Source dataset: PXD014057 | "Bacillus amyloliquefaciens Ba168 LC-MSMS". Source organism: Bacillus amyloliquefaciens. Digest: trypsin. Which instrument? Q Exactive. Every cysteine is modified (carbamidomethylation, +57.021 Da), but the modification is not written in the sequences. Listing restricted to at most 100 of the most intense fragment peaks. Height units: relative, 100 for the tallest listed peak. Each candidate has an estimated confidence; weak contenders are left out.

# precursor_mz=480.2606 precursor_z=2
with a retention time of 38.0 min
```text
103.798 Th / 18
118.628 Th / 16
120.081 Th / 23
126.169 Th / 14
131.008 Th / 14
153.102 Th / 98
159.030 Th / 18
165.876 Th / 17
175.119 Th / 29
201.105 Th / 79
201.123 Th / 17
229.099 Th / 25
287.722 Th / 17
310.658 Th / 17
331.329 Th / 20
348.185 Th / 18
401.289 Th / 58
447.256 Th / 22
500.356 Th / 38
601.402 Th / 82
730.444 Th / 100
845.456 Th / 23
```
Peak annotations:
| m/z | ion |
|---|---|
| 175.119 | y1 +R |
| 401.289 | y3 +LL |
| 500.356 | y4 +V |
| 601.402 | y5 +T |
| 730.444 | y6 +E |
| 201.123 | internal TV |
Assignment: NDETVLLR 99%
PTMs: none | Theoretical neutral mass: 958.5084 Da | Precursor error: -1.8 ppm | Cleavages seen: 5 of 7 | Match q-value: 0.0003 | Protein: Chemotaxis protein (BKP66_02525, A0AAP7NBQ6) | Residues: 61-68 | Residues whose order the peaks leave open: N1-D2